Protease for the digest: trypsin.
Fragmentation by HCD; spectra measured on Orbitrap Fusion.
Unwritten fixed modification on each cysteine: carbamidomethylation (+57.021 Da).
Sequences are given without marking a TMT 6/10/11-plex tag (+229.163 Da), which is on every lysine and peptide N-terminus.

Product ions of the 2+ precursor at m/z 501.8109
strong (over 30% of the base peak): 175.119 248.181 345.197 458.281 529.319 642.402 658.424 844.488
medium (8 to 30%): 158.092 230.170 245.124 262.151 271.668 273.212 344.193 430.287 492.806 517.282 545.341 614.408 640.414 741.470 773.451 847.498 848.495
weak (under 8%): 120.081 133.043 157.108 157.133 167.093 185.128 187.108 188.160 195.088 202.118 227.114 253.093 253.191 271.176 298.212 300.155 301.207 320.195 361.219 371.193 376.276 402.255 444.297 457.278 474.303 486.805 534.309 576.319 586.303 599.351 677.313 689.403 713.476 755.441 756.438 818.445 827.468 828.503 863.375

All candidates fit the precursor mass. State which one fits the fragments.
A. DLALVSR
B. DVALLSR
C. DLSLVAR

Pick A, DLALVSR. Matched b and y ions by option: 12 for A, 6 for B and 6 for C.

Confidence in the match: 99%
Annotated peaks: 175.119 is y1, 262.151 is y2, 361.219 is y3, 474.303 is y4, 545.341 is y5, 658.424 is y6, 345.197 is b1, 458.281 is b2, 529.319 is b3, 642.402 is b4, 741.470 is b5, 828.503 is b6, 157.108 is y1-H2O, 158.092 is y1-NH3, 245.124 is y2-NH3, 344.193 is y3-NH3, 457.278 is y4-NH3, 640.414 is y6-H2O, 430.287 is a2, 614.408 is a4, 713.476 is a5, 492.806 is precursor-H2O++, 157.133 is internal-LA-CO, 185.128 is internal-LA, 187.108 is internal-VS, 298.212 is internal-LAL, 230.170 is cleaved tag